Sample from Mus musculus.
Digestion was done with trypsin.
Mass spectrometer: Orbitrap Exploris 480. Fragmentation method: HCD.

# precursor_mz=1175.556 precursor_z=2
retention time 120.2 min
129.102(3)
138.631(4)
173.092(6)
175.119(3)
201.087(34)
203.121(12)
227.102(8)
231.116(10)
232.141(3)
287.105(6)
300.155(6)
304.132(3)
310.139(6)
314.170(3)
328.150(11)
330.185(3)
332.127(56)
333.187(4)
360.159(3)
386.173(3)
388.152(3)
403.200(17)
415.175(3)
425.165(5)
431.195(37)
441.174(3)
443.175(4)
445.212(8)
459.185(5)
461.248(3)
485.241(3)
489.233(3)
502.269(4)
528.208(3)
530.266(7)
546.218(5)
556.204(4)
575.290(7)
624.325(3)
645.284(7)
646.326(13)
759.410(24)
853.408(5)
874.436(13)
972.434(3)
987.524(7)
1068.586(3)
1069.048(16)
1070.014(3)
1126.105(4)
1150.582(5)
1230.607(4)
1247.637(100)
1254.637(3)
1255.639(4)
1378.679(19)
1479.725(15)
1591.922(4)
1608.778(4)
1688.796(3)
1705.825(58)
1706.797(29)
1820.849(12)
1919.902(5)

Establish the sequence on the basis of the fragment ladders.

Precursor m/z 1175.556, charge 2+, neutral mass 2349.097 Da.

The y series is read from the C-terminus and starts from water plus a proton (19.018):
y1 175.119: +156.101 = R
y2 232.141: +57.022 = G
y3 333.187: +101.046 = T
y4 461.248: +128.061 = Q
y5 575.290: +114.042 = N
y6 646.326: +71.036 = A
y7 759.410: +113.084 = L/I
y8 874.436: +115.026 = D
y9 987.524: +113.088 = L/I
y10 1150.582: +163.058 = Y
y11 1247.637: +97.055 = P
y12 1378.679: +131.042 = M
y13 1479.725: +101.046 = T
y14 1608.778: +129.053 = E
y15 1705.825: +97.047 = P
y16 1820.849: +115.024 = D
y17 1919.902: +99.053 = V
Subtract the last y ion from the whole peptide (MH+): 430.20 = a gap of unknown composition

Series: b; read from: N-terminus; start: a proton (1.007):
b2 201.087: +200.080 = a mass that would fit A + E
b3 332.127: +131.040 = M
b4 431.195: +99.068 = V
b5 530.266: +99.071 = V
b6 645.284: +115.018 = D
b? 972.434: +327.150 = a gap of unknown composition

From these steps alone: (200.080 Da)MVVDPETMPYLDLANQTGR. L = Leu or Ile.

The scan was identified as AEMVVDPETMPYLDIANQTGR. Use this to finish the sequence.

200.080 Da is AE, whose residues add up to 200.080.
Total: 2349.098 Da calculated, 2349.097 Da from the precursor.

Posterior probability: 0.99
Peaks accounted for: 173.092 -> a2 | 175.119 -> y1 | 201.087 -> b2 | 203.121 -> int(MV-CO) | 227.102 -> int(PE) | 231.116 -> int(MV) | 232.141 -> y2 | 300.155 -> int(DIA) | 304.132 -> a3 | 310.139 -> int(PET-H2O) | 314.170 -> int(VVD) | 328.150 -> int(PET) | 330.185 -> int(MVV) | 332.127 -> b3 | 333.187 -> y3 | 360.159 -> int(EMV) | 403.200 -> a4 | 431.195 -> b4 | 443.175 -> int(DPET) | 445.212 -> int(MVVD) | 461.248 -> y4 | 489.233 -> int(PYLD) | 502.269 -> a5 | 530.266 -> b5 | 575.290 -> y5 | 624.325 -> y11²⁺ | 645.284 -> b6 | 646.326 -> y6 | 759.410 -> y7 | 853.408 -> y15²⁺ | 874.436 -> y8 | 972.434 -> b9 | 987.524 -> y9 | 1150.582 -> y10 | 1230.607 -> y11-NH3 | 1247.637 -> y11 | 1378.679 -> y12 | 1479.725 -> y13 | 1608.778 -> y14 | 1688.796 -> y15-NH3 | 1705.825 -> y15 | 1820.849 -> y16 | 1919.902 -> y17